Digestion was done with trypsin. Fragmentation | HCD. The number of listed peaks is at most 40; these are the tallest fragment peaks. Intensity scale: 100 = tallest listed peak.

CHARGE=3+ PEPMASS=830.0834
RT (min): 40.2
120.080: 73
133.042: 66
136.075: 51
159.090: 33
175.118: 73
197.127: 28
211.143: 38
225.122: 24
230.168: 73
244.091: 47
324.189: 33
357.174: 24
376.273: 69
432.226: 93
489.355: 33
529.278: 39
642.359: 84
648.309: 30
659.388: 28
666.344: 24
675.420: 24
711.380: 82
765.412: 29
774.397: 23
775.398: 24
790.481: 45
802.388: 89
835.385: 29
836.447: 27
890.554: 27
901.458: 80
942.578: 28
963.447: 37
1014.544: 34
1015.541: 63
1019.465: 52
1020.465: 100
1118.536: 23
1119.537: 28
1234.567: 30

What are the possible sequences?
[+229.1629]-SDPLC[+57.0215]VLLQDVGGAWAELC[+57.0215]R (99%)

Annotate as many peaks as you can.
- 133.042: C(cam) immonium
- 159.090: W immonium
- 175.118: y1
- 230.168: tag ion
- 357.174: internal LQD
- 432.226: b2
- 529.278: b3
- 642.359: b4
- 648.309: y5
- 774.397: a5
- 802.388: b5
- 901.458: b6
- 1014.544: b7
- 1019.465: y9
- 1118.536: y10
- 1119.537: y10 13C

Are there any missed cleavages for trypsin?
None present.